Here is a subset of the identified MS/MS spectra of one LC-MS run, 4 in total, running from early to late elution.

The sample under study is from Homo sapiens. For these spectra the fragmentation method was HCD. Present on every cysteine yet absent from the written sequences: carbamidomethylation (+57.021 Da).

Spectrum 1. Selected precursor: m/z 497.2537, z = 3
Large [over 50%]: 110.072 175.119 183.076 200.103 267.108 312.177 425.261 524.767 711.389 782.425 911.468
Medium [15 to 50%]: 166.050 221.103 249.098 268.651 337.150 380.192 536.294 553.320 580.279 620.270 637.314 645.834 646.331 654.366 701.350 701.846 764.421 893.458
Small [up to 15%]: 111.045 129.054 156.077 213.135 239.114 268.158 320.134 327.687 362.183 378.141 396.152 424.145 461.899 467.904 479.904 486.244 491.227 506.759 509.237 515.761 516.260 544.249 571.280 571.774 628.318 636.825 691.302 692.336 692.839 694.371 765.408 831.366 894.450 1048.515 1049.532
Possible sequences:
#1 AQLEHEAGTQLHR [confident, 99%]
Chemical formula: C62H100N22O21; Species: Homo sapiens
Annotation: 782.425: y7; 183.076: b2-NH3; 175.119: y1; 200.103: b2; 425.261: y3; 711.389: y6; 524.767: y9^2; 911.468: y8; 267.108: int(EH); 312.177: y2; 110.072: Imm-H; 249.098: int(EH-H2O); 553.320: y4; 580.279: y10-H2O^2; 646.331: y11^2 isotope; 645.834: y11^2; 380.192: int(LEH); 637.314: y11-NH3^2; 536.294: y4-NH3; 701.846: y12-NH3^2 isotope; 764.421: y7-H2O; 701.350: y12-NH3^2; 654.366: y5; 268.651: y4-NH3^2; 893.458: y8-H2O; 509.237: int(LEHE); 378.141: int(EHE-H2O); 691.302: b6-NH3; 362.183: int(LEH-H2O); 894.450: y8-NH3; 396.152: int(EHE); 636.825: y11-H2O^2; 327.687: y5^2; 239.114: int(EH-CO); 515.761: y9-H2O^2; 213.135: y3^2

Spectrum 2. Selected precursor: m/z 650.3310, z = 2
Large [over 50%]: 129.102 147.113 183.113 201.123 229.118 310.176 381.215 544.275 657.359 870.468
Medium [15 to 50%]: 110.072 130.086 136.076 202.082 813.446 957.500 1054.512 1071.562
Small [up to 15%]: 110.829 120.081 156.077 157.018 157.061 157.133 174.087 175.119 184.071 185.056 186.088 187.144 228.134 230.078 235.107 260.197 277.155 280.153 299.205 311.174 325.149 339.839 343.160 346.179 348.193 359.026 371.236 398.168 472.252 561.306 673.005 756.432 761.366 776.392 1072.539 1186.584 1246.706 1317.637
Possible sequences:
#1 LDNSGGVIYAYK [confident, 99%]
Chemical formula: C59H90N14O19; Species: Homo sapiens
Annotation: 544.275: y4; 129.102: y1-H2O; 201.123: a2; 657.359: y5; 870.468: y8; 147.113: y1; 310.176: y2; 229.118: b2; 381.215: y3; 136.076: Imm-Y; 130.086: y1-NH3; 202.082: int(NS); 813.446: y7; 957.500: y9; 1054.512: y10-NH3; 1186.584: y11; 348.193: int(IYA); 756.432: y6; 174.087: int(NS-CO); 230.078: int(DN); 398.168: int(YAY); 325.149: b3-H2O; 343.160: b3; 277.155: int(IY); 235.107: int(YA); 184.071: int(NS-H2O)

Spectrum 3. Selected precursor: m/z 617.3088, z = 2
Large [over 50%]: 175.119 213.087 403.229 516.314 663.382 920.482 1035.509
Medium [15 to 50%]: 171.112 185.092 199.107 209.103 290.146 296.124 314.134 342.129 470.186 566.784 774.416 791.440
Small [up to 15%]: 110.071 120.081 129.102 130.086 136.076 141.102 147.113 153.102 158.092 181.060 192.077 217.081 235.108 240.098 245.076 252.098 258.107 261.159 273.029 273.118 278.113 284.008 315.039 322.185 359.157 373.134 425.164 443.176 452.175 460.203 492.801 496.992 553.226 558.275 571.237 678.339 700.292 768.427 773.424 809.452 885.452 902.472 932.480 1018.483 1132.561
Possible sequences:
#1 TPDEQFILDR [confident, 99%]
Chemical formula: C54H84N14O19; Species: Homo sapiens
Annotation: 663.382: y5; 1035.509: y8; 175.119: y1; 403.229: y3; 920.482: y7; 516.314: y4; 213.087: int(PD); 791.440: y6; 566.784: y9^2; 171.112: a2; 314.134: b3; 774.416: y6-NH3; 342.129: int(PDE); 290.146: y2; 199.107: b2; 296.124: b3-H2O; 470.186: int(PDEQ); 185.092: int(PD-CO); 902.472: y7-H2O; 120.081: Imm-F; 1132.561: y9; 443.176: b4; 245.076: int(DE); 373.134: int(DEQ); 773.424: y6-H2O; 217.081: int(DE-CO); 273.118: y2-NH3; 1018.483: y8-NH3; 158.092: y1-NH3; 571.237: b5; 240.098: int(EQ-H2O); 700.292: b6-H2O; 558.275: y9-NH3^2; 258.107: int(EQ); 553.226: b5-H2O; 425.164: b4-H2O; 261.159: int(FI)

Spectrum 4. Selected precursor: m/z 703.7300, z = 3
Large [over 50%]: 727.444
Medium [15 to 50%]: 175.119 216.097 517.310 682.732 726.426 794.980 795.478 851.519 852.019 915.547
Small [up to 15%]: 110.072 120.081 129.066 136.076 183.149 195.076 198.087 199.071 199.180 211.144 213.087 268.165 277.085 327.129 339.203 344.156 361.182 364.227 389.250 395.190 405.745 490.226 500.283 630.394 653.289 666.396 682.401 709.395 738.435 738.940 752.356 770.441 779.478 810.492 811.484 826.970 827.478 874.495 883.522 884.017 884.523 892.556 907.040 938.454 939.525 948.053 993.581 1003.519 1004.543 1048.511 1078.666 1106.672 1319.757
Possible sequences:
#1 TNQLLRPLGIEM[Oxidation]PLQTLR [confident, 99%]
Chemical formula: C92H161N27O27S; Species: Homo sapiens
Annotation: 727.444: y6; 517.310: y4; 852.019: y15-CH4SO^2 isotope; 175.119: y1; 795.478: y14-CH4SO^2 isotope; 851.519: y15-CH4SO^2; 794.980: y14-CH4SO^2; 726.426: b6; 216.097: b2; 682.732: p-CH4SO^3 isotope; 827.478: y14^2 isotope; 183.149: int(PL-CO); 939.525: y8-CH4SO; 344.156: b3; 993.581: b9; 364.227: y6^2; 738.940: y13-CH4SO^2 isotope; 682.401: p-CH4SO^3; 826.970: y14^2; 1078.666: a10; 389.250: y3; 630.394: y5; 738.435: y13-CH4SO^2; 884.523: y15^2 2nd isotope; 211.144: int(PL); 339.203: int(PLQ); 277.085: int(EM[Oxidation]); 199.071: b2-NH3; 327.129: b3-NH3; 770.441: y13^2; 1106.672: b10; 884.017: y15^2 isotope; 709.395: b6-NH3; 883.522: y15^2; 268.165: int(PLG); 500.283: y4-NH3; 1003.519: y8; 198.087: b2-H2O